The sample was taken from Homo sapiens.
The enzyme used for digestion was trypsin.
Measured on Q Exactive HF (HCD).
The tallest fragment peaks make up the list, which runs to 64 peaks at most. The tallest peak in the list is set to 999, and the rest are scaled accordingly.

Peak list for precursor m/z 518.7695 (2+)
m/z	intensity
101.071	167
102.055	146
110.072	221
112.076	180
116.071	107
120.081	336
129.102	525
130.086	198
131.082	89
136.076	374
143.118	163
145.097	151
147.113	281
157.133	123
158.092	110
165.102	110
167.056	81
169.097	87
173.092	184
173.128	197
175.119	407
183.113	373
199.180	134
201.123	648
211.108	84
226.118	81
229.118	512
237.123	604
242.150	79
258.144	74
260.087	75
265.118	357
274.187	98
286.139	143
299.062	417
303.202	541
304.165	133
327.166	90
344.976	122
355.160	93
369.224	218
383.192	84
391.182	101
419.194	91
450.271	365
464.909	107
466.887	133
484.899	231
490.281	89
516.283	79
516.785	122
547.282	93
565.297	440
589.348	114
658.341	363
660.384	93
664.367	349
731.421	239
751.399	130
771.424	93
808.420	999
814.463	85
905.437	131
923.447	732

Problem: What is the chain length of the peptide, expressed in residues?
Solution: Peptide length = 9 residues.

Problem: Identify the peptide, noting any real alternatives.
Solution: LDGSVDFK[Formyl]K (very likely, 90%)

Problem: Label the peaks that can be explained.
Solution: 120.081 (imm(F)) | 129.102 (y1-H2O) | 130.086 (y1-NH3) | 147.113 (y1) | 201.123 (a2) | 211.108 (b2-H2O) | 229.118 (b2) | 258.144 (a3) | 260.087 (internal DGS) | 286.139 (b3) | 303.202 (y2) | 304.165 (internal FK[Formyl]) | 355.160 (b4-H2O) | 419.194 (internal DFK[Formyl]) | 450.271 (y3) | 547.282 (y4-H2O) | 565.297 (y4) | 664.367 (y5) | 751.399 (y6) | 808.420 (y7) | 905.437 (y8-H2O) | 923.447 (y8)

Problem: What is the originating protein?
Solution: Fibrinogen gamma chain (FGG, P02679), residues 224 to 232.